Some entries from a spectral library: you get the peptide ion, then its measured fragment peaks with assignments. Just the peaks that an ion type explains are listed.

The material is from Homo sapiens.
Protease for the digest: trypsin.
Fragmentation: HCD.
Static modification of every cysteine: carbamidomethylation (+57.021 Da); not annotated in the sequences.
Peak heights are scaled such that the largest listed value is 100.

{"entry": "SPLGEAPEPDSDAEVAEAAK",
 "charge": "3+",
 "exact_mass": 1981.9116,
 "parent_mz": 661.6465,
 "ms2": [[781.374, 100.0, "b8+"], [555.279, 88.7, "b6+"], [588.337, 71.7, "y6+"], [717.380, 60.2, "y7+"], [489.268, 58.0, "y5+"], [601.782, 53.3, "y12++"], [213.088, 49.1, "int PD"], [788.416, 43.3, "y8+"], [415.146, 37.5, "int PDSD"], [990.477, 36.1, "y10+"], [484.245, 33.3, "b5+"], [903.444, 22.2, "y9+"], [592.777, 22.2, "y12-H2O++"], [289.188, 22.1, "y3+"], [1202.554, 21.3, "y12+"], [537.268, 21.0, "b6-H2O+"], [418.231, 20.7, "y4+"], [227.103, 19.4, "int PE"], [201.088, 18.2, "int EA"], [1105.501, 18.0, "y11+"], [185.093, 17.8, "b2+"], [300.119, 14.9, "int PDS"], [218.151, 13.8, "y2+"], [1195.512, 13.3, "b12+"], [993.458, 11.8, "b10+"], [763.363, 11.7, "b8-H2O+"], [147.113, 11.6, "y1+"], [272.125, 10.0, "int AEA"], [298.177, 9.9, "b3+"], [527.284, 9.3, "a6+"], [468.246, 8.8, "int PLGEA"], [203.067, 8.7, "int DS"], [300.156, 8.5, "int LGE"], [615.225, 8.4, "int PDSDAE"], [466.232, 8.0, "b5-H2O+"], [641.243, 7.9, "int PEPDSD"], [397.210, 7.8, "int PLGE"], [652.330, 7.4, "b7+"], [355.198, 6.8, "b4+"], [1395.594, 6.8, "b14+"], [699.375, 6.8, "y7-H2O+"], [129.103, 6.7, "y1-H2O+"], [753.382, 6.6, "a8+"], [371.192, 6.2, "int LGEA"], [157.098, 6.0, "a2+"], [400.220, 5.7, "y4-H2O+"], [456.250, 5.1, "a5+"], [130.087, 5.0, "y1-NH3+"], [173.093, 4.9, "int EA-CO"], [274.105, 4.8, "int SDA"], [298.140, 4.6, "int EAP"], [1266.552, 4.5, "b13+"], [316.115, 4.4, "int DAE"], [343.162, 4.4, "int AEAA"], [187.072, 4.3, "int GE"], [1087.499, 4.2, "y11-H2O+"], [280.166, 4.2, "b3-H2O+"], [1177.503, 3.9, "b12-H2O+"], [199.108, 3.8, "int PE-CO"], [159.077, 3.7, "int GE-CO"], [282.109, 3.5, "int PDS-H2O"], [972.466, 3.5, "y10-H2O+"], [171.113, 3.5, "int LG"], [183.150, 3.3, "int PL-CO"], [258.109, 3.2, "int GEA"], [439.184, 3.1, "int PEPD"], [1080.494, 3.0, "b11+"], [211.145, 3.0, "int PL"], [975.441, 2.7, "b10-H2O+"], [200.140, 2.6, "y2-H2O+"], [175.072, 2.5, "int DS-CO"], [201.124, 1.7, "y2-NH3+"], [1377.583, 1.7, "b14-H2O+"]]}
Confidence: almost certain

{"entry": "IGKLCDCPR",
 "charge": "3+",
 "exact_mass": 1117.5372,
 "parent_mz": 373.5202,
 "ms2": [[503.234, 100.0, "y8++"], [820.344, 63.0, "y6+"], [707.258, 48.1, "y5+"], [432.203, 20.6, "y3+"], [547.229, 15.1, "y4+"], [474.723, 13.1, "y7++"], [281.198, 12.4, "b3-H2O+"], [272.172, 12.3, "y2+"], [299.208, 10.1, "b3+"], [175.120, 6.0, "y1+"], [141.102, 2.7, "b3-H2O++"], [410.676, 2.5, "y6++"], [143.119, 1.9, "a2+"], [255.146, 1.9, "y2-NH3+"], [171.112, 1.4, "b2+"]]}
Confidence: almost certain

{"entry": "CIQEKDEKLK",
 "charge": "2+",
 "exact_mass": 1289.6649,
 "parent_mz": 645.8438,
 "ms2": [[246.128, 100.0, "a2+"], [129.103, 63.8, "y1-H2O+"], [147.113, 28.6, "y1+"], [274.124, 19.5, "b2+"], [1000.532, 17.9, "y8-NH3+"], [260.198, 17.4, "y2+"], [130.087, 16.1, "y1-NH3+"], [402.181, 15.1, "b3+"], [1017.566, 14.0, "y8+"], [889.505, 13.4, "y7+"], [517.341, 13.1, "y4+"], [133.044, 12.9, "a1+"], [637.332, 11.7, "precursor-NH3++"], [636.841, 11.5, "precursor-H2O++"], [760.461, 11.3, "y6+"], [500.282, 11.2, "y8-H2O++"], [500.775, 9.5, "y8-NH3++"], [258.147, 8.4, "int EK"], [632.367, 8.2, "y5+"], [240.136, 8.1, "int EK-H2O"], [903.400, 7.4, "b7+"], [999.555, 7.4, "y8-H2O+"], [388.295, 6.8, "y3+"], [1144.577, 6.6, "b9+"], [774.350, 6.0, "b6+"], [563.781, 4.2, "b9-H2O++"], [373.174, 3.7, "int EKD"], [1031.484, 3.7, "b8+"], [101.072, 3.3, "imm. Q"], [386.207, 3.1, "int QEK"], [230.152, 2.9, "int EK-CO"], [572.794, 2.9, "b9++"], [258.109, 2.8, "int QE"], [242.189, 2.8, "y2-H2O+"], [1126.557, 2.7, "b9-H2O+"], [371.230, 2.7, "int EKL"], [353.220, 2.3, "int EKL-H2O"], [368.197, 2.1, "int QEK-H2O"], [486.261, 2.1, "int DEKL"], [242.150, 2.0, "int IQ"]]}
Confidence: almost certain

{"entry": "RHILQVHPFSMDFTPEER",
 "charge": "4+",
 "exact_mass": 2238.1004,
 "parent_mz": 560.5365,
 "ms2": [[530.259, 100.0, "y4+"], [120.081, 59.2, "imm. F"], [884.524, 26.9, "b7+"], [731.377, 25.7, "b12++"], [304.162, 19.9, "y2+"], [110.072, 16.6, "imm. H"], [578.230, 16.3, "int PFSMD"], [747.465, 12.3, "b6+"], [433.206, 10.7, "y3+"], [175.120, 10.5, "y1+"], [265.633, 9.1, "y4++"], [631.307, 8.5, "y5+"], [804.912, 4.8, "b13++"], [719.470, 4.7, "a6+"], [608.344, 4.5, "b10++"], [513.232, 4.2, "y4-NH3+"], [104.054, 3.8, "imm. M"], [217.134, 3.7, "int PF-CO"], [157.109, 3.2, "y1-H2O+"], [221.129, 2.7, "int FT-CO"], [778.376, 2.6, "y6+"], [245.129, 2.6, "int PF"], [648.396, 2.4, "b5+"], [101.072, 2.4, "imm. Q"], [332.161, 2.4, "int PFS"], [249.124, 2.3, "int FT"], [664.858, 2.3, "b11-H2O++"], [856.530, 2.3, "a7+"], [512.248, 2.2, "y4-H2O+"], [442.766, 2.2, "b7++"], [520.337, 2.1, "b4+"], [235.120, 1.8, "int HP"], [199.108, 1.2, "int TP"], [407.252, 1.1, "b3+"], [227.103, 1.1, "int PE"], [760.366, 1.1, "y6-H2O+"], [112.088, 1.1, "imm. R-NH3"], [564.827, 1.1, "b9++"]]}
Confidence: almost certain

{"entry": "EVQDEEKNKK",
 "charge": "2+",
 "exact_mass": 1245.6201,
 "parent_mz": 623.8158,
 "ms2": [[614.813, 100.0, "precursor-H2O++"], [201.124, 91.8, "a2+"], [129.103, 84.9, "y1-H2O+"], [890.460, 54.2, "y7+"], [501.252, 47.8, "y8-NH3++"], [147.114, 37.1, "y1+"], [1001.497, 30.7, "y8-NH3+"], [101.072, 30.1, "imm. Q"], [1018.522, 28.8, "y8+"], [211.108, 27.6, "b2-H2O+"], [500.760, 24.2, "y8-H2O++"], [339.167, 23.3, "b3-H2O+"], [775.433, 21.0, "y6+"], [130.087, 20.1, "y1-NH3+"], [509.763, 19.8, "y8++"], [517.349, 17.5, "y4+"], [389.255, 16.9, "y3+"], [873.430, 15.9, "y7-NH3+"], [559.299, 14.6, "y9++"], [646.395, 14.1, "y5+"], [275.210, 13.7, "y2+"], [454.200, 12.7, "b4-H2O+"], [229.120, 12.0, "b2+"], [1000.517, 11.2, "y8-H2O+"], [1100.532, 10.7, "b9+"], [245.079, 9.8, "int DE"], [244.095, 9.7, "int QD"], [371.243, 9.3, "y3-H2O+"], [757.424, 8.2, "y6-H2O+"], [102.056, 7.6, "a1+"], [954.423, 5.0, "b8-H2O+"], [243.147, 4.8, "int KN"], [228.136, 4.8, "int VQ"], [227.068, 4.6, "int DE-H2O"], [550.768, 4.2, "b9++"], [357.180, 4.2, "b3+"], [373.139, 4.1, "int QDE"], [374.123, 4.0, "int DEE"], [372.229, 3.7, "y3-NH3+"], [379.216, 3.6, "y6-H2O++"], [628.380, 2.9, "y5-H2O+"], [955.408, 2.8, "b8-NH3+"], [712.290, 2.6, "b6-H2O+"]]}
Confidence: highly likely

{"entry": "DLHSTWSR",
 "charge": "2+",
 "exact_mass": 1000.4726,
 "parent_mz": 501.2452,
 "ms2": [[636.311, 100.0, "y5+"], [387.189, 81.0, "y6++"], [110.072, 44.9, "imm. H"], [378.183, 33.3, "y6-H2O++"], [201.124, 25.0, "a2+"], [773.369, 24.8, "y6+"], [366.178, 23.0, "b3+"], [549.280, 22.4, "y4+"], [348.167, 12.0, "b3-H2O+"], [492.240, 11.2, "precursor-H2O++"], [443.731, 10.3, "y7++"], [225.099, 7.0, "int HS"], [448.232, 6.5, "y3+"], [251.151, 6.5, "int LH"], [175.119, 6.3, "y1+"], [618.301, 5.4, "y5-H2O+"], [434.725, 4.8, "y7-H2O++"], [453.210, 3.3, "b4+"], [262.151, 2.8, "y2+"], [158.093, 2.4, "y1-NH3+"], [536.245, 2.3, "b5-H2O+"], [531.270, 2.2, "y4-H2O+"], [245.125, 2.2, "y2-NH3+"], [431.205, 2.1, "y3-NH3+"], [338.182, 1.6, "a3+"], [229.119, 1.5, "b2+"], [207.088, 1.5, "int HS-H2O"], [197.104, 1.2, "int HS-CO"]]}
Confidence: almost certain